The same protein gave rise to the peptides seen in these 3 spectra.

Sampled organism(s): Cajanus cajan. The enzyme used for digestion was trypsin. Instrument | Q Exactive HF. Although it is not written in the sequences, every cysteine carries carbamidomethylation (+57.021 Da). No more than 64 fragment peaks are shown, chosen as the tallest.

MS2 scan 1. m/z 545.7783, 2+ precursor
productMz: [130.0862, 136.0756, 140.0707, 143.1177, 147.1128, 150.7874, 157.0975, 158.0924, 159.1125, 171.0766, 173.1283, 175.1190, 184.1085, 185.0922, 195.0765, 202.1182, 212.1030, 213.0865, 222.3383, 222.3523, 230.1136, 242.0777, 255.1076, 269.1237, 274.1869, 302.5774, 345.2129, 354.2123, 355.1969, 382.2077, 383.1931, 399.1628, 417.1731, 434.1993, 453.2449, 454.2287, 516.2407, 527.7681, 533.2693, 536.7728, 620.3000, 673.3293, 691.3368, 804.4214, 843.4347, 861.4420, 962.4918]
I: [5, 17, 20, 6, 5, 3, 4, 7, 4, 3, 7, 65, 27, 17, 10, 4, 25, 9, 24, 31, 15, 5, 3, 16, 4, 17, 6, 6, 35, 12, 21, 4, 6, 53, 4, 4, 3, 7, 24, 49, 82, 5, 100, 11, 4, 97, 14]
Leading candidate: QTGLASVGSDR
Assignment confidence: very high
Fragment matches:
int VG 157.0975
y1-17 158.0924
y1 175.1190
a2 202.1182
b2-18 212.1030
b2-17 213.0865
b2 230.1136
b3-18 269.1237
b4-18 382.2077
b4-17 383.1931
y4-17 417.1731
y4 434.1993
b5-18 453.2449
b5-17 454.2287
y5-17 516.2407
y5 533.2693
parent-18(2+) 536.7728
y6 620.3000
y7-18 673.3293
y7 691.3368
y8 804.4214
y9-18 843.4347
y9 861.4420
y10 962.4918

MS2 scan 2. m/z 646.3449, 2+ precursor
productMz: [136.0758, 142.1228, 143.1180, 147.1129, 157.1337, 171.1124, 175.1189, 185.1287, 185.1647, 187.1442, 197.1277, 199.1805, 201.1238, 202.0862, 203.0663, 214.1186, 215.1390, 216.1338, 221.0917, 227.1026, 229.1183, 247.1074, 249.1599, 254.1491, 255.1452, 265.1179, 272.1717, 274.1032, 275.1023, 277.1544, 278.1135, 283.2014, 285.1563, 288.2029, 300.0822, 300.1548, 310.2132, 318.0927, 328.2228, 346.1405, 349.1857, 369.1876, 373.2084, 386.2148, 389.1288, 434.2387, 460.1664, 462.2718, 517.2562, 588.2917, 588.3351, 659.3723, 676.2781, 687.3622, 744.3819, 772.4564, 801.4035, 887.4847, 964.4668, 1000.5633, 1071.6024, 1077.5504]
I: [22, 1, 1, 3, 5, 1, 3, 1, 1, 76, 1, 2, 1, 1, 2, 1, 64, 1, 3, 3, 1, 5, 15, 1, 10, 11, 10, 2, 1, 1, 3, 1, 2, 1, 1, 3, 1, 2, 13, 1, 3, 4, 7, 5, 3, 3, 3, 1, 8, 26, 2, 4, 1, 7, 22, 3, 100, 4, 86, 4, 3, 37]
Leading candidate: TLLYGGVAMNPR
Assignment confidence: very high
Fragment matches:
immonium Y 136.0758
int VA-28 143.1180
int VA 171.1124
y1 175.1189
a2 187.1442
b2-18 197.1277
int GGV 214.1186
b2 215.1390
int YG 221.0917
int LY-28 249.1599
y2-17 255.1452
y2 272.1717
int LY 277.1544
int YGG 278.1135
int GGVA 285.1563
b3-18 310.2132
b3 328.2228
y3-17 369.1876
y3 386.2148
y4 517.2562
y5 588.2917
y6 687.3622
y7 744.3819
y8 801.4035
y9 964.4668
y10 1077.5504

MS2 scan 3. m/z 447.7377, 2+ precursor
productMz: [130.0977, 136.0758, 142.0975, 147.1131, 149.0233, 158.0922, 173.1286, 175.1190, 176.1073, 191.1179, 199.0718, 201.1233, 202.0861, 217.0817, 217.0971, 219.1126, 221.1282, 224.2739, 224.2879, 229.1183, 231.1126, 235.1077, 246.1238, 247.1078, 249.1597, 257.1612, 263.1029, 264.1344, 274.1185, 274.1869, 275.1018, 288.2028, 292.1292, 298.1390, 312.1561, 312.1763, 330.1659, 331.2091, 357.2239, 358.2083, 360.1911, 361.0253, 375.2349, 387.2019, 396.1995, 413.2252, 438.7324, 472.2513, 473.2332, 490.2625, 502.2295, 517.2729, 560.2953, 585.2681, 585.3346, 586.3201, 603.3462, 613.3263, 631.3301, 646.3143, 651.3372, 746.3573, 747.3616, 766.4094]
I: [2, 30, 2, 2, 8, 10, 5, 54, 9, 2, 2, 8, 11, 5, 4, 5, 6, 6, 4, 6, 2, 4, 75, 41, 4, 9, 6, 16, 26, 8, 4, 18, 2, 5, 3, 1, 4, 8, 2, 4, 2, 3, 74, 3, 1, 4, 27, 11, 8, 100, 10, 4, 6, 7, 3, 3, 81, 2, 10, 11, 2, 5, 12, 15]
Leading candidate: QYIDTVR
Assignment confidence: very high
Fragment matches:
immonium Y 136.0758
y1-17 158.0922
int TV-28 173.1286
y1 175.1190
int DT-18 199.0718
int TV 201.1233
int DT 217.0817
int ID 229.1183
y2-17 257.1612
a2 264.1344
b2-18 274.1185
y2 274.1869
b2-17 275.1018
b2 292.1292
int IDT-18 312.1561
int IDT 330.1659
y3-18 357.2239
y3-17 358.2083
y3 375.2349
b3-18 387.2019
parent-18(2+) 438.7324
y4-18 472.2513
y4-17 473.2332
y4 490.2625
b4-18 502.2295
y5-18 585.3346
y5-17 586.3201
y5 603.3462
y6 766.4094

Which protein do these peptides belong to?
fructose-bisphosphatase (KK1_023618, A0A151T296).

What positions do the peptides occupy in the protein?
QTGLASVGSDR (114-124), QYIDTVR (286-292), TLLYGGVAMNPR (317-328).

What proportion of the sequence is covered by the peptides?
A total of 30 of 399 residues (8%).